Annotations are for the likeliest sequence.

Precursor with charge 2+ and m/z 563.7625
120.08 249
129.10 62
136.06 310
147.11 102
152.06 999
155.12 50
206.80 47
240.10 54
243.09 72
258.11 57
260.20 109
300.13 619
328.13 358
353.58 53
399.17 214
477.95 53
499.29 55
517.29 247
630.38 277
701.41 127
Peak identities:
  120.08 imm F
  129.10 y1-18
  147.11 y1
  240.10 EQ-18 internal
  258.11 EQ internal
  260.20 y2
  328.13 b3-98
  399.17 b4-98
  499.29 y4-18
  517.29 y4
  630.38 y5
  701.41 y6
Plausible peptides: {"[Gln->pyro-Glu]-QS[Phospho]FALEQLK": "99%"}
Modified residues: cyclisation to pyroglutamate on the N-terminus and phosphorylation on S2
Chemical formula: C48H76N11O18P
Calculated monoisotopic mass: 1125.5107 Da
Bonds covered: 5 of 8
Protein's organism: Homo sapiens

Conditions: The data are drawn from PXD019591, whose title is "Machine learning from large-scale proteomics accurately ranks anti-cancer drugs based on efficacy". This one is from Homo sapiens. Sample conditions: material: cancer cell line. The protease used was trypsin. Measured on Q Exactive Plus.